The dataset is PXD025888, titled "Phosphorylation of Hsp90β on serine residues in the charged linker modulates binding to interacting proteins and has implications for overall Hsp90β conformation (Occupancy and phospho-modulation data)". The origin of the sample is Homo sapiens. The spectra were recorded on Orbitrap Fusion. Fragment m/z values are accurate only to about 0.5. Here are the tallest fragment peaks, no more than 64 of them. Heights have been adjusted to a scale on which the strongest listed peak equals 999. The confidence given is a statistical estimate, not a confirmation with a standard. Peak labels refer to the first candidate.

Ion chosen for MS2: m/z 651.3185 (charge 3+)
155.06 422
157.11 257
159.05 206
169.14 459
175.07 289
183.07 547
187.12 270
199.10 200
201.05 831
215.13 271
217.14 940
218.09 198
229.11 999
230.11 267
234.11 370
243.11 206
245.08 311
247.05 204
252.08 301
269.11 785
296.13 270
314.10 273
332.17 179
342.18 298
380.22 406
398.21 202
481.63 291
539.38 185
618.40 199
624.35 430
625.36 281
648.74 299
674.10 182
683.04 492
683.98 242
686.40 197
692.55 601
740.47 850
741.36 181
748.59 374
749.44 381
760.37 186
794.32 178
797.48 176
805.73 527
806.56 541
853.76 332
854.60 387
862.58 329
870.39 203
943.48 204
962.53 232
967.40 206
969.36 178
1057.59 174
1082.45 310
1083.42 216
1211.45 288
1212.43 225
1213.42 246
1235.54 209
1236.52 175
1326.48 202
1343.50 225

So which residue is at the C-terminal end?
Lysine, i.e. K.

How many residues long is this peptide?
17 amino acid residues.

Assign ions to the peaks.
155.06: y1 +K[Label:13C(6)15N(2)]
269.11: y2 +N
398.21: y3 +E
962.53: y8
481.63: y8++
539.38: y9++ +D
1235.54: y11 +GT
618.40: y11++
683.04: y12++ +E
740.47: y13++ +D
805.73: y14++ +M
862.58: y15++ +L
229.11: b2 +LD
342.18: b3 +L
201.05: a2
314.10: a3
1236.52: y11 isotope

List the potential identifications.
LDLMDEGTDAR[Label:13C(6)15N(4)]DVLENK[Label:13C(6)15N(2)], high, 99%